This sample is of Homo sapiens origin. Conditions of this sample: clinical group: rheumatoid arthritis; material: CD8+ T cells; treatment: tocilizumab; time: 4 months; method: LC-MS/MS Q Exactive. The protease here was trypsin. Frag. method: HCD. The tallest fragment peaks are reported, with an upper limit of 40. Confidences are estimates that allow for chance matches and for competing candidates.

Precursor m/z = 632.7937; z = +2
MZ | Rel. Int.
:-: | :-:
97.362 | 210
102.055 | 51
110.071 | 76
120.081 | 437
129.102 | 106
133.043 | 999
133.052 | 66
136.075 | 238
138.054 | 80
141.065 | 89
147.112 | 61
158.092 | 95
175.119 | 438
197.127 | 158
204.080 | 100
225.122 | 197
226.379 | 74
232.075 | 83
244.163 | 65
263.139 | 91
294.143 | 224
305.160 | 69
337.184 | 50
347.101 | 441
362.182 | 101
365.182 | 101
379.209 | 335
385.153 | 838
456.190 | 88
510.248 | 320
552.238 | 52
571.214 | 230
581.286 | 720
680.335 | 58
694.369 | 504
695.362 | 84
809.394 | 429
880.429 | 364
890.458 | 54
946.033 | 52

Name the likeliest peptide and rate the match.
(pyro)-QLC(cam)ADIAMGFR (confidence 0.99)

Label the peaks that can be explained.
120.08 (Imm-F), 133.04 (Imm-C(cam)), 158.09 (y1-NH3), 175.12 (y1), 197.13 (a2), 204.08 (internal C(cam)A-CO), 225.12 (b2), 232.08 (internal C(cam)A), 305.16 (y2-NH3), 347.10 (internal C(cam)AD), 362.18 (y3-NH3), 379.21 (y3), 385.15 (b3), 456.19 (b4), 510.25 (y4), 571.21 (b5), 581.29 (y5), 694.37 (y6), 809.39 (y7), 880.43 (y8)

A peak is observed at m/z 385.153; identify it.
m/z: 385.153 | Ion: b3 | Description: the first 3 residues (QLC), charge 1+